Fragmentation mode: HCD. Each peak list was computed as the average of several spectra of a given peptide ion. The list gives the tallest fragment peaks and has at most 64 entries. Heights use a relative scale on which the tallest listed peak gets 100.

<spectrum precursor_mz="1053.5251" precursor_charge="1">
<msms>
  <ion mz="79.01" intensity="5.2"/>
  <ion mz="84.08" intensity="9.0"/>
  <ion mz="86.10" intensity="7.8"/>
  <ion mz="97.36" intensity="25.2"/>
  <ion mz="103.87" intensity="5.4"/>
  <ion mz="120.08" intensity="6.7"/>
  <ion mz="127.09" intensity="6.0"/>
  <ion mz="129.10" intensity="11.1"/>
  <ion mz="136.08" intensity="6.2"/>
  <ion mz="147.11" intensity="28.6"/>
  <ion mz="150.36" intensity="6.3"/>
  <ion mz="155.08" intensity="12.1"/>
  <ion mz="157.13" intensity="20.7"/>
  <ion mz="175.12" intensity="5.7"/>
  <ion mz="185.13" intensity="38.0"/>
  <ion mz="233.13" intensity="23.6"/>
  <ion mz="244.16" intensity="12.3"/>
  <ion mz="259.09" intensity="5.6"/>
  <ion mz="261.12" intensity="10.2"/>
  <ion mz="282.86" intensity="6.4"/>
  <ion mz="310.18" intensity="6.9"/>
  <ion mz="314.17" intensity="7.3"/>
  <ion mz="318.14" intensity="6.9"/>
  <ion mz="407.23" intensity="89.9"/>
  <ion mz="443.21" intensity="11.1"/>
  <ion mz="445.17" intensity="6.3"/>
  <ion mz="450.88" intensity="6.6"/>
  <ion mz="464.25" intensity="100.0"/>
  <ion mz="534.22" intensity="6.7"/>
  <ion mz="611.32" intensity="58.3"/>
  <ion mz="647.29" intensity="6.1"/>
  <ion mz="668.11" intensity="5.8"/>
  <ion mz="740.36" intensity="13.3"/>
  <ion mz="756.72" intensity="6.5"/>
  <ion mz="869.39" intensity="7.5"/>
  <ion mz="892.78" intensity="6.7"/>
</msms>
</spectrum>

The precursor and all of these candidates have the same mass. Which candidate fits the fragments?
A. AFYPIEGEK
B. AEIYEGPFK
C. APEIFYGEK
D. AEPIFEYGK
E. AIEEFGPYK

Option E.

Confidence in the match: near certain
Fragment matches: [(147.11, "y1 +K"), (310.18, "y2 +Y"), (407.23, "y3 +P"), (464.25, "y4 +G"), (611.32, "y5 +F"), (740.36, "y6 +E"), (869.39, "y7 +E"), (185.13, "b2 +AI"), (314.17, "b3 +E"), (443.21, "b4 +E"), (647.29, "b6 +FG"), (129.10, "y1-H2O"), (157.13, "a2"), (127.09, "GP-CO internal"), (155.08, "GP internal"), (233.13, "PY-CO internal"), (259.09, "EE internal"), (261.12, "PY internal"), (318.14, "GPY internal"), (84.08, "imm. K-NH3"), (86.10, "imm. L/I"), (120.08, "imm. F"), (136.08, "imm. Y")]